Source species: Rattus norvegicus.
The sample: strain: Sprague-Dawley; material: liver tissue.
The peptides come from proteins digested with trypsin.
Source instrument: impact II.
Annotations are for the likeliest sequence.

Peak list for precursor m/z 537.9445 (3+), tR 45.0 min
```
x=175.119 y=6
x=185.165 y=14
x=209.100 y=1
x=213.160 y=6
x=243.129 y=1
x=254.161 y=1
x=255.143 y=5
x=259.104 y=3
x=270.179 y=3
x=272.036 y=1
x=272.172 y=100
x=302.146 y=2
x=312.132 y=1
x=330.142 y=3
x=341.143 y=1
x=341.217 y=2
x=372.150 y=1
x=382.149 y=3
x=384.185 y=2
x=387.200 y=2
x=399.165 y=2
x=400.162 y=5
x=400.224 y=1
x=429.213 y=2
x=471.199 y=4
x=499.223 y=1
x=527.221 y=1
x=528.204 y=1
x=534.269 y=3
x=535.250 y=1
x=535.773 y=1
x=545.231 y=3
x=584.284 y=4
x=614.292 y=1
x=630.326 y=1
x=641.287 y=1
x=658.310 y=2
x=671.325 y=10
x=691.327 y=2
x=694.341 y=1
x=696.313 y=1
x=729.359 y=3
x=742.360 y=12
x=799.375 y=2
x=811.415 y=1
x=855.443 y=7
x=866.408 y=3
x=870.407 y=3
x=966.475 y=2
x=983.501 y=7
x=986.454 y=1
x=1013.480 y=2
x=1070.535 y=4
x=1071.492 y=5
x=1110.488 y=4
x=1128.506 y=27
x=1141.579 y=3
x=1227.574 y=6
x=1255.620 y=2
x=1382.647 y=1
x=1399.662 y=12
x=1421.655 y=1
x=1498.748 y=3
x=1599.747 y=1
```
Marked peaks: y1 at 175.119, a2 at 185.165, b2 at 213.160, y2-H2O at 254.161, y2-NH3 at 255.143, int(GSN) at 259.104, b3 at 270.179, y2 at 272.172, int(GSNA) at 330.142, y3 at 387.200, int(HFD) at 400.162, int(AHFD) at 471.199, y4 at 534.269, y9²⁺ at 535.773, y5 at 671.325, y13-H2O²⁺ at 691.327, y6 at 742.360, y7 at 855.443, y8-NH3 at 966.475, y8 at 983.501, y9 at 1070.535, y10 at 1141.579, y11 at 1255.620, y13-NH3 at 1382.647, y13 at 1399.662, y14 at 1498.748
Top candidate: IVGSNASQLAHFDPR (high)
PTMs: none; Calculated monoisotopic mass: 1610.8165 Da; Explained intensity: 69%; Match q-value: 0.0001; Precursor neutral mass: 1610.812 Da; Residues the ladder does not order: none